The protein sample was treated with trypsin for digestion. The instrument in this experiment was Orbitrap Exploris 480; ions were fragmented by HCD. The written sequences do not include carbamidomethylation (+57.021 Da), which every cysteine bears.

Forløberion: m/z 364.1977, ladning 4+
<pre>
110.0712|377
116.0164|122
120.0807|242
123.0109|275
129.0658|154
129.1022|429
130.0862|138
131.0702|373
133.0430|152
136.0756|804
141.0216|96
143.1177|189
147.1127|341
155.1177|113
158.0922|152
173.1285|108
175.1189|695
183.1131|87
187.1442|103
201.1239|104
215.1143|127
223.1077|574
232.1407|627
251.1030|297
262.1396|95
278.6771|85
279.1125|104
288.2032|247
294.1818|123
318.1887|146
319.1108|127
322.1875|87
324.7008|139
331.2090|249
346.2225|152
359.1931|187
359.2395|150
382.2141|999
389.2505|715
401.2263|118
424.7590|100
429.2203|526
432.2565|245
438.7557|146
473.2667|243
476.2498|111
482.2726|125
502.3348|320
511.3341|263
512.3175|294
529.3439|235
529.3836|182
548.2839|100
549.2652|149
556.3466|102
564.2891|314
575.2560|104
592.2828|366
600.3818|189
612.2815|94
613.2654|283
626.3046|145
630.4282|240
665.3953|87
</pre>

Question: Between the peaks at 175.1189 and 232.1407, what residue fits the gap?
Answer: Gap of 57.0218 observed, consistent with residue mass 57.0215 for glycine (G).

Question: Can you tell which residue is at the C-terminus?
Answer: That is arginine (R).

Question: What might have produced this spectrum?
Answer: RVAAIHDISCVGR
ID confidence: very strong

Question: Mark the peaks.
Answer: {"110.0712": "H immonium", "120.0807": "b2-17^2+", "133.0430": "C(cam) immonium", "158.0922": "y1-17", "175.1189": "y1", "215.1143": "y2-17", "232.1407": "y2", "322.1875": "internal AIH", "324.7008": "b6^2+", "331.2090": "y3", "382.2141": "b7^2+", "438.7557": "b8^2+", "473.2667": "b9-18^2+", "482.2726": "b9^2+", "511.3341": "b5", "564.2891": "y10^2+"}

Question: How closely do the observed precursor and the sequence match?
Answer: By calculation the m/z is 364.1978, which means an error of -0.2 ppm.

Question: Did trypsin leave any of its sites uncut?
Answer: Yes, 1: after R1.